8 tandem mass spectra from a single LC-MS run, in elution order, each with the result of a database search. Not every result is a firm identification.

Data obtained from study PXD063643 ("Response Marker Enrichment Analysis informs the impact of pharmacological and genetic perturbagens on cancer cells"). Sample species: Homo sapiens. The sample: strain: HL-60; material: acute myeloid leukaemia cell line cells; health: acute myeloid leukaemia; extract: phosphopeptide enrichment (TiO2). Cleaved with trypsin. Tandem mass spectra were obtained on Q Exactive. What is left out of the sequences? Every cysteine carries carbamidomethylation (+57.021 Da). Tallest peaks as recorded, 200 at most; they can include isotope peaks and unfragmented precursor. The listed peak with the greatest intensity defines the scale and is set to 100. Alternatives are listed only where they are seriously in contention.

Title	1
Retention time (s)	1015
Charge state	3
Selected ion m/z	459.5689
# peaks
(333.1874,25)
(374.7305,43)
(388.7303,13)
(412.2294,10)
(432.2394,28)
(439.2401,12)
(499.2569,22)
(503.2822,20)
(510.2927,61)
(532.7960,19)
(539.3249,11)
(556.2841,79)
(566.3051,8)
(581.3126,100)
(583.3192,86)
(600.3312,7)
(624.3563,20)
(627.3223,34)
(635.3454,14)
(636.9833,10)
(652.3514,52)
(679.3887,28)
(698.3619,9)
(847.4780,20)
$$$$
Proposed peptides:
1. LTRPAAS(ph)PAVGEK | probable
Calculated monoisotopic mass: 1375.6861 Da | Intensity explained: 32% | Bond coverage: 4 of 12 | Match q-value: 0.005 | Protein: CLK4-associating serine/arginine rich protein (CLASRP, Q8N2M8) | Precursor neutral mass: 1375.685 Da | Order not shown by the fragments: L1-A5, A6-S7, V10-K13
Annotated peaks:
388.7303  b8-H3PO4(2+)
432.2394  y4
503.2822  y5
532.7960  y11-H3PO4(2+)
539.3249  b5
583.3192  y6-NH3
600.3312  y6
679.3887  b7-H3PO4
847.4780  b9-H3PO4

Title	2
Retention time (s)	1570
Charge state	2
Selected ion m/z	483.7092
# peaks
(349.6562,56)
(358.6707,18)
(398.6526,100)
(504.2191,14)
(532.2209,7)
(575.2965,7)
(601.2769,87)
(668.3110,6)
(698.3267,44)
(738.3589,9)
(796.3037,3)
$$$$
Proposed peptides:
1. GLPPS(ph)MER | probable
Calculated monoisotopic mass: 965.4042 Da | Intensity explained: 73% | Bond coverage: 2 of 7 | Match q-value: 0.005 | Protein: RNA-binding motif protein, X chromosome (RBMX, P38159) | Precursor neutral mass: 965.404 Da | Order not shown by the fragments: G1-L2, P3-S5, M6-R8
Annotated peaks:
398.6526  y6(2+)
504.2191  y4-H3PO4
532.2209  b5
601.2769  y5-H3PO4
698.3267  y6-H3PO4
796.3037  y6

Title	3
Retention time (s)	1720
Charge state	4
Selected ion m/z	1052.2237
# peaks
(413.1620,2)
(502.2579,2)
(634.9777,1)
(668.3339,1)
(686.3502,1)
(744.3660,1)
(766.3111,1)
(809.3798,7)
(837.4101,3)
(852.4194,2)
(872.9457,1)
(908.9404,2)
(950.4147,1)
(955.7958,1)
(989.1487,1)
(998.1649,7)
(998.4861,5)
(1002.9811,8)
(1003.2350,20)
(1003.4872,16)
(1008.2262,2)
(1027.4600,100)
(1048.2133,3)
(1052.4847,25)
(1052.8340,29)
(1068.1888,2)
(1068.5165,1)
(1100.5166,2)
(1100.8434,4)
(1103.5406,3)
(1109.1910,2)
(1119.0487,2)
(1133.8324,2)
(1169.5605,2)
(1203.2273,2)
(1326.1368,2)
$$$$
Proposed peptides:
1. SPRPQQDPARPQEPTMPPPETPSEGRQPS(ph)PSPS(ph)PTER | possible
2. SPRPQQDPARPQEPTMPPPETPS(ph)EGRQPSPSPS(ph)PTER | unlikely
3. SPRPQQDPARPQEPTMPPPET(ph)PSEGRQPSPSPS(ph)PTER | unlikely
4. SPRPQQDPARPQEPTMPPPETPSEGRQPSPS(ph)PS(ph)PTER | unlikely
Precursor neutral mass: 4204.866 Da
Annotated peaks, taking the likeliest candidate:
502.2579  y4
668.3339  y6-H3PO4
744.3660  b13(2+)
766.3111  y6
809.3798  b7
852.4194  y8-H3PO4
908.9404  b16(2+)
950.4147  y8
998.1649  b27(3+)
1119.0487  b20(2+)
1169.5605  b21(2+)
1326.1368  b24(2+)

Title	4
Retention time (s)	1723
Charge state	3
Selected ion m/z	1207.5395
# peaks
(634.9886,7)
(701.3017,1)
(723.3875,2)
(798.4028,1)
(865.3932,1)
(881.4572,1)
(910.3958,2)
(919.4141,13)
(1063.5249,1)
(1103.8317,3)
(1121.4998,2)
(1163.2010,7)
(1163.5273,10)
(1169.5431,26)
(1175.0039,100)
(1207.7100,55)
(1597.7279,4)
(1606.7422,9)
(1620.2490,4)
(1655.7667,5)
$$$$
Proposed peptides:
1. KSSFNVSDVARPEAAGS(ph)PPEEGGCTEGTPAKDHR | possible
Precursor neutral mass: 3619.597 Da
Annotated peaks:
723.3875  y6
865.3932  b8
881.4572  y8
910.3958  y17-H2O(2+)
919.4141  y17(2+)
1597.7279  b31(2+)

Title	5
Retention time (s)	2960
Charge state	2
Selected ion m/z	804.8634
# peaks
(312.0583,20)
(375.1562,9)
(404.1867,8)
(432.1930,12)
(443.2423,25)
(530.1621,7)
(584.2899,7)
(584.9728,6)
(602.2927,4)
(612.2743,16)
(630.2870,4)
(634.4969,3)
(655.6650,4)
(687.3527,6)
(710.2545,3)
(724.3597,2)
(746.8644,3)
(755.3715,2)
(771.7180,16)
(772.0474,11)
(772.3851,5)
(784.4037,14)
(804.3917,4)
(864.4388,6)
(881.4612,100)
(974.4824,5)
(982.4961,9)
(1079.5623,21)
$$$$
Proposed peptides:
1. (pyro)-QPS(ph)PGPTPPPFPGNR | probable
Calculated monoisotopic mass: 1607.7134 Da | Intensity explained: 62% | Bond coverage: 6 of 14 | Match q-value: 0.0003 | Protein: WAS/WASL-interacting protein family member 1 (WIPF1, O43516) | Precursor neutral mass: 1607.712 Da | Order not shown by the fragments: Q1-G5, P10-F11, P12-R15
Annotated peaks:
432.1930  b5-H3PO4
443.2423  y4
530.1621  b5
630.2870  b7-H3PO4
687.3527  y6
710.2545  b7-H2O
784.4037  y7
864.4388  y8-NH3
881.4612  y8
982.4961  y9
1079.5623  y10

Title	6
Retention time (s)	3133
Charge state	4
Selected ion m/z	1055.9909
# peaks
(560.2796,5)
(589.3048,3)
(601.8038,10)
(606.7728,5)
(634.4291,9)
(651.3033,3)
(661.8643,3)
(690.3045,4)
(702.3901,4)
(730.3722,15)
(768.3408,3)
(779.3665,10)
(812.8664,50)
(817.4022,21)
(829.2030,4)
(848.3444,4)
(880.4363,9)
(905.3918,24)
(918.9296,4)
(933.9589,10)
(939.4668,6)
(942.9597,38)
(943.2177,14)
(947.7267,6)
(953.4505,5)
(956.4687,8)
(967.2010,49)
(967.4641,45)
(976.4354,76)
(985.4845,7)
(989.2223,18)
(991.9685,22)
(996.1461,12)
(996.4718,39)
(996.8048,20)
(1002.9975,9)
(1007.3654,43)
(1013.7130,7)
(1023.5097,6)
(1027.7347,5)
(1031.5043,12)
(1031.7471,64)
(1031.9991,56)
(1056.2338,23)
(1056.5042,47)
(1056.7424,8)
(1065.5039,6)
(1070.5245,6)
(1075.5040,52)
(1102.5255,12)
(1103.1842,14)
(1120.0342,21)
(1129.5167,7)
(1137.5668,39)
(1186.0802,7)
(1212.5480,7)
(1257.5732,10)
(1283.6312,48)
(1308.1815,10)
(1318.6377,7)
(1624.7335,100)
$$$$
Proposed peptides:
1. AVSPPHLDGPPS(ph)PRS(ph)PVIGSEVFLPNSNHVASGAGEAEER | likely
2. AVSPPHLDGPPS(ph)PRSPVIGS(ph)EVFLPNSNHVASGAGEAEER | unlikely
3. AVS(ph)PPHLDGPPSPRS(ph)PVIGSEVFLPNSNHVASGAGEAEER | unlikely
Precursor neutral mass: 4219.934 Da
Annotated peaks, taking the likeliest candidate:
560.2796  internal PPHLD
589.3048  b6
606.7728  y12(2+)
690.3045  y6
702.3901  b7
779.3665  b15-H3PO4(2+)
812.8664  y16(2+)
905.3918  y9
933.9589  b18-H3PO4(2+)
942.9597  y18(2+)
976.4354  y10
996.1461  y28(3+)
996.4718  y28(3+) iso1
996.8048  y28(3+) iso2
1031.5043  p-H3PO4(4+)
1070.5245  b21-H3PO4(2+)
1075.5040  y11
1120.0342  b22-H3PO4(2+)
1137.5668  b12-H3PO4
1212.5480  y12
1283.6312  y25(2+)
1624.7335  y16

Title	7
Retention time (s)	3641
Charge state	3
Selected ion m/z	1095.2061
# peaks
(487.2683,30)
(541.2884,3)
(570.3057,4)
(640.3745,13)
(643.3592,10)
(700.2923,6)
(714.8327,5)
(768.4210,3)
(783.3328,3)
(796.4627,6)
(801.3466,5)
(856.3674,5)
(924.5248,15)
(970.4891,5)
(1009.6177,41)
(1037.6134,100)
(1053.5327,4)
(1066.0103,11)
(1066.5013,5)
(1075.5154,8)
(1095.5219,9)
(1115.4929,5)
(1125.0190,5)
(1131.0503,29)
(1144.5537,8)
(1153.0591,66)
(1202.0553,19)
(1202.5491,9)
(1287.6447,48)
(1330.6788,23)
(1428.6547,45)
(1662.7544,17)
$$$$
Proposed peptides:
1. RVVLGDGVQLPPGDYSTTPGGTLFSTT(ph)PGGTR | possible
2. RVVLGDGVQLPPGDYSTTPGGTLFS(ph)TTPGGTR | unlikely
3. RVVLGDGVQLPPGDYSTTPGGTLFST(ph)TPGGTR | unlikely
Protein: Eukaryotic translation initiation factor 4E-binding protein 1 (EIF4EBP1, Q13541) | Precursor neutral mass: 3282.596 Da
Annotated peaks, taking the likeliest candidate:
487.2683  y5
570.3057  y6-H3PO4
640.3745  b6
714.8327  y14(2+)
796.4627  b8
856.3674  y8
924.5248  b9
1009.6177  a10
1037.6134  b10
1115.4929  y22-NH3(2+)
1330.6788  y14-H3PO4
1428.6547  y14

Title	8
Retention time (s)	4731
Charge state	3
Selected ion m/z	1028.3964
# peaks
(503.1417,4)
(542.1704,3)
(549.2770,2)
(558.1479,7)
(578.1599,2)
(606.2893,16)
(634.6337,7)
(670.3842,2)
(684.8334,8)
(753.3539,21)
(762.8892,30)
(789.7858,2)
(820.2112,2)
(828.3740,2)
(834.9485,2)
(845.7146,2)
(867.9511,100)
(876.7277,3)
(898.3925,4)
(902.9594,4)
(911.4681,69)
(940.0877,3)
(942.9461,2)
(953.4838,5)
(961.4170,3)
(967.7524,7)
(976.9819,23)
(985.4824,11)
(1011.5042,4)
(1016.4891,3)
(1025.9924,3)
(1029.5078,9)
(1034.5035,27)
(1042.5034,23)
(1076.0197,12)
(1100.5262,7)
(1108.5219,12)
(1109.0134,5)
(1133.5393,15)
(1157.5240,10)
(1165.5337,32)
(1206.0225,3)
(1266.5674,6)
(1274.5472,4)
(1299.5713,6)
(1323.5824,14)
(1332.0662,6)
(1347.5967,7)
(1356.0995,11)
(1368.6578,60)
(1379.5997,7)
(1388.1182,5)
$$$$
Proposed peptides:
1. MEDS(ph)MDM(ox)DMS(ph)PLRPQNYLFGCELK | unlikely
2. M(ox)EDS(ph)MDMDMS(ph)PLRPQNYLFGCELK | unlikely
3. MEDS(ph)MDMDM(ox)S(ph)PLRPQNYLFGCELK | unlikely
4. MEDS(ph)M(ox)DMDMS(ph)PLRPQNYLFGCELK | unlikely
Protein: Nucleophosmin (NPM1, P06748) | Precursor neutral mass: 3082.167 Da
Annotated peaks, taking the likeliest candidate:
606.2893  y5
684.8334  y11(2+)
753.3539  y6
762.8892  y12(2+)
867.9511  y14(2+)
1368.6578  y11